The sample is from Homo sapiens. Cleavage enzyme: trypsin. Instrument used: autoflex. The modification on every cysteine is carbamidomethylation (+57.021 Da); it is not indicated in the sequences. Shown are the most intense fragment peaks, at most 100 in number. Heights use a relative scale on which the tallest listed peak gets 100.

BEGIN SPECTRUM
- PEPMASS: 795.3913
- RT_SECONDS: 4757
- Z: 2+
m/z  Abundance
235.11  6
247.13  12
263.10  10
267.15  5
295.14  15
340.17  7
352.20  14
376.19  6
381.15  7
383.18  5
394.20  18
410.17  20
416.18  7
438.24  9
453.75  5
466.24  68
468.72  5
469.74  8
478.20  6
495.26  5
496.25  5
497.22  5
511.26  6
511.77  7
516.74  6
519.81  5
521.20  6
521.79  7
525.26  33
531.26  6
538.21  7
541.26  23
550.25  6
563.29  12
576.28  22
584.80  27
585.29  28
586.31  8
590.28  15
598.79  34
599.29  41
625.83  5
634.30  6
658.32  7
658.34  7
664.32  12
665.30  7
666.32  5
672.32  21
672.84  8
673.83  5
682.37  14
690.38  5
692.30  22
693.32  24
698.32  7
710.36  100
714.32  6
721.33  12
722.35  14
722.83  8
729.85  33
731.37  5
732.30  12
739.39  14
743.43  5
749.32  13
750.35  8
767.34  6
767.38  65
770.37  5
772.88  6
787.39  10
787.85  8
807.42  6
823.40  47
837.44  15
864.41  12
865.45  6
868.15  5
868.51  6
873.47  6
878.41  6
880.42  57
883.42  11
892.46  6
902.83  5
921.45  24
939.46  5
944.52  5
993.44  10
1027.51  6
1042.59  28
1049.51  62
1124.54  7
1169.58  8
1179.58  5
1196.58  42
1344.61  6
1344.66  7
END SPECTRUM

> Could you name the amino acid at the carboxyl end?
The residue is leucine or isoleucine (L/I).

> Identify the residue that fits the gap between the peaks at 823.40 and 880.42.
The match is glycine (G): gap 57.02, residue mass 57.02.

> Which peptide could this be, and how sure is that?
ITHNPFGPGQFFDL
Assignment confidence: 99%

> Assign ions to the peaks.
ion	m/z
y2	247.13
FD internal	263.10
b3	352.20
y3-H2O	376.19
y3	394.20
FFD internal	410.17
a4	438.24
b4	466.24
b10-NH3^2	516.74
b10^2	525.26
y4	541.26
b5	563.29
b11-NH3^2	590.28
b11^2	598.79
b11^2 iso1	599.29
b12^2	672.32
PGQFFD internal	692.30
b6	710.36
b13-NH3^2	721.33
b13^2	729.85
a7	739.39
b7-NH3	750.35
b7	767.38
y7	823.40
y8	880.42
b9	921.45
b10	1049.51
y10	1124.54
b11	1196.58

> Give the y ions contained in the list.
y2, y3, y4, y7, y8 and y10.

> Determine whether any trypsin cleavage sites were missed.
Missed cleavages: none.

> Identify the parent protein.
Galectin-4 (LGALS4, P56470), residues 263 to 276.

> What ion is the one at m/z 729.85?
The peak at m/z 729.85 is assigned to b13^2, which represents the first 13 residues (ITHNPFGPGQFFD), charge 2+.